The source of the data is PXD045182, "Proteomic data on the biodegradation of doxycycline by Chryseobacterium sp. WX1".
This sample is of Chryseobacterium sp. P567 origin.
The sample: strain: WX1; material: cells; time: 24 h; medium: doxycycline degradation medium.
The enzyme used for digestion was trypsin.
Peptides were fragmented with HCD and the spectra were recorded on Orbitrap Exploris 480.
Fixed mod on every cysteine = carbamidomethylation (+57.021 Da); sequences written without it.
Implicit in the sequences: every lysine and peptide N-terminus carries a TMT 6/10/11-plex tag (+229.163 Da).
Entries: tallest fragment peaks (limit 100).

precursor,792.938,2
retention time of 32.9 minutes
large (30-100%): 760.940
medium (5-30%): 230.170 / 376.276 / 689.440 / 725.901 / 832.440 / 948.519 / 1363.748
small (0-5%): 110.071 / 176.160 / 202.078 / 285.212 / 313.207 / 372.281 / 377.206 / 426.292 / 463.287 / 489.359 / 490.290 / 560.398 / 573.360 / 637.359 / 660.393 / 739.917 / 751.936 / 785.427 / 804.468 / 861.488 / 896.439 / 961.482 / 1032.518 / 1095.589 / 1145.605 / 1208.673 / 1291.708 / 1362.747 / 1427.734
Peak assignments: y1 +K (376.276) | y2 +L (489.359) | y3 +A (560.398) | y4 +E (689.440) | y5 +D (804.468) | y6 +G (861.488) | y7 +S (948.519) | y8 +F (1095.589) | y9 +L (1208.673) | b1 +M[Oxidation] (377.206) | b2 +L (490.290) | b3 +F (637.359) | b6 +SGD (896.439) | b2-CH4SO (426.292) | b3-CH4SO (573.360) | b4-CH4SO (660.393) | b6-CH4SO (832.440) | b7-CH4SO (961.482) | b8-CH4SO (1032.518) | b9-CH4SO (1145.605) | p-CH4SO++ (760.940) | tag ion (230.170)
Likeliest peptide: M[Oxidation]LFSGDEALK (confident, 99%)
Molecular formula: C65[13C]8H119N13[15N]2O21S
Monoisotopic mass: 1583.8635 Da
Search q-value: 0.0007
Stretches of unproven order: none